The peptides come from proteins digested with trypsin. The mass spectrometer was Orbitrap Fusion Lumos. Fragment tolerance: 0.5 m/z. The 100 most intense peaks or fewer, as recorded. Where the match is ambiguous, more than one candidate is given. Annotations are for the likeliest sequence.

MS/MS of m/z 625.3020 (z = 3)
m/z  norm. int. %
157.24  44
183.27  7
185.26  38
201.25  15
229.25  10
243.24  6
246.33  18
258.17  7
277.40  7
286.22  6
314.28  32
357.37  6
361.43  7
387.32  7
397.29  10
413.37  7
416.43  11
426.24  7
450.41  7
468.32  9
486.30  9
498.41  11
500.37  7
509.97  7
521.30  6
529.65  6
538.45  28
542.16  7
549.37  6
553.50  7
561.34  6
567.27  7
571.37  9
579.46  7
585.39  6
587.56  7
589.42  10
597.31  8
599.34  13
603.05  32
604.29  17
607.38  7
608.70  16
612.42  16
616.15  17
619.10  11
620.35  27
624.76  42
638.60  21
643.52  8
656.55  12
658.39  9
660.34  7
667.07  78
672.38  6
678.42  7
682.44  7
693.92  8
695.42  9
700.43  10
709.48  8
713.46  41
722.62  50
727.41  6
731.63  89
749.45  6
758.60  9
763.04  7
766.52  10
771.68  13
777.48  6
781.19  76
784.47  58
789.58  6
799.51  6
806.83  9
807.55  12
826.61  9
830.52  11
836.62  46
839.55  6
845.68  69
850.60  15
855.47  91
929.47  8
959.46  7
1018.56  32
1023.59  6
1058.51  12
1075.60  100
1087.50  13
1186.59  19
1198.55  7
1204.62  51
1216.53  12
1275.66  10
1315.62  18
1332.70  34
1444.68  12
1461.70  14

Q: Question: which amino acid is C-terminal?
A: K, that is, lysine.

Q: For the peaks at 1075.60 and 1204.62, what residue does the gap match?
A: They sit 129.02 apart, and that matches glutamate (E) (residue mass 129.04).

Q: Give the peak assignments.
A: y2 246.33 | y3 361.43 | y4 498.41 | y5 612.42 | y6 713.46 | y6(2+) 357.37 | y7 784.47 | y8 855.47 | y9 1018.56 | y9(2+) 509.97 | y10 1075.60 | y10(2+) 538.45 | y11 1204.62 | y11(2+) 603.05 | y12 1275.66 | y12(2+) 638.60 | y13 1332.70 | y13(2+) 667.07 | y14 1461.70 | y14(2+) 731.63 | y15(2+) 781.19 | y16(2+) 845.68 | b2 185.26 | b3 314.28 | b4 413.37 | b6 599.34 | b8 799.51 | y2-NH3 229.25 | y6-H2O 695.42 | y7-H2O 766.52 | y11-H2O 1186.59 | y13-NH3 1315.62 | y14-NH3 1444.68 | y16-H2O(2+) 836.62 | a2 157.24 | a3 286.22 | a6 571.37

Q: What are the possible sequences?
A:
  ALEVEGAEGYAATNHDVK: 99%